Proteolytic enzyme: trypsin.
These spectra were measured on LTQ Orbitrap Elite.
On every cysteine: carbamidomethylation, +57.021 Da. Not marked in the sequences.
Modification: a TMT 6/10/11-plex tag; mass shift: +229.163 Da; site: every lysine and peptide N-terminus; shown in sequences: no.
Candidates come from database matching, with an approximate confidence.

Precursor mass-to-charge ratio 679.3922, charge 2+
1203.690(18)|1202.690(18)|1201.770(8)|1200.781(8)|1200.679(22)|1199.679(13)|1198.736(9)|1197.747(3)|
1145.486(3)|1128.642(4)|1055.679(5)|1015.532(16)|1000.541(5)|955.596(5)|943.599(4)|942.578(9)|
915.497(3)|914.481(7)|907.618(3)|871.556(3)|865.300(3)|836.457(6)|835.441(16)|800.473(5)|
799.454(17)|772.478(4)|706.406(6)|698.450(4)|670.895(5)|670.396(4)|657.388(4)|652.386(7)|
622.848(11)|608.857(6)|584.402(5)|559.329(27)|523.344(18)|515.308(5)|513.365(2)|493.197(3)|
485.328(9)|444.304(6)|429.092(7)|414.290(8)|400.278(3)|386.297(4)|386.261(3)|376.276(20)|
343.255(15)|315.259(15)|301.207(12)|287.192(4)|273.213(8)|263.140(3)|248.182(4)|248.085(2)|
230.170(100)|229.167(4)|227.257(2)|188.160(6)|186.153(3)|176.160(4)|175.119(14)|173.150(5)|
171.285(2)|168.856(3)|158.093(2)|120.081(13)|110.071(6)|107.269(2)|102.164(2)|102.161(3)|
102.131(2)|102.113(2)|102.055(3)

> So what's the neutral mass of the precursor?
The neutral mass is 1356.770 Da, from (m/z − 1.00728) × 2.

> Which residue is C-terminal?
Lysine, K.

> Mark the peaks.
102.06 (imm E), 120.08 (imm F), 230.17 (intact tag), 315.26 (a1), 343.26 (b1), 376.28 (y1), 444.30 (b2), 493.20 (internal-TDFE), 523.34 (y2), 559.33 (b3), 652.39 (y3), 799.45 (y4), 835.44 (b5), 914.48 (y5), 1015.53 (y6)

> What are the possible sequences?
* ITDFEFK, high

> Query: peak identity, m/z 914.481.
For m/z 914.481, the assignment is y5: the last 5 residues (DFEFK), charge 1+.

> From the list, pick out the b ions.
b1, b2, b3 and b5.

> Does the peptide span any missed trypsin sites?
No missed sites.